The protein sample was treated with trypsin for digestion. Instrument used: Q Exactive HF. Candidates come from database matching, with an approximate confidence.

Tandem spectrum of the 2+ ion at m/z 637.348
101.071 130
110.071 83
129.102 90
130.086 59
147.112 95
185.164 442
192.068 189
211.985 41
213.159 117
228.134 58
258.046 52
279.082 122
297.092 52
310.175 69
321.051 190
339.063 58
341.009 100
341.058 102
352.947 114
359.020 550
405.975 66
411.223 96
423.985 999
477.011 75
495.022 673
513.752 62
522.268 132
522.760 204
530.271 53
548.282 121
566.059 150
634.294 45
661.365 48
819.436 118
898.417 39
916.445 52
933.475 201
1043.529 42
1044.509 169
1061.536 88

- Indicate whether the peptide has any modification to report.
  No modification to report.

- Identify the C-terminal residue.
  Lysine, K.

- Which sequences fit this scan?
  * LVQNGTLHTYK (99%)

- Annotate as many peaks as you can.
  a2 = 185.164, y9-17^2 = 522.760, y8 = 933.475, y9-17 = 1044.509, y9-18^2 = 522.268, immonium Q = 101.071, y4 = 548.282, y7 = 819.436, b2 = 213.159, y3 = 411.223, y1 = 147.112, y1-18 = 129.102, y9 = 1061.536, immonium H = 110.071, y2 = 310.175, y1-17 = 130.086, y4-18 = 530.271, y8-17 = 916.445, y5 = 661.365, y9-18 = 1043.529

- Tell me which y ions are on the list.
  y1, y2, y3, y4, y5, y7, y8 and y9.

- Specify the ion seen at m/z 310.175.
  The identity of the m/z 310.175 peak is y2: the last 2 residues (YK), charge 1+.

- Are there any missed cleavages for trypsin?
  No, none.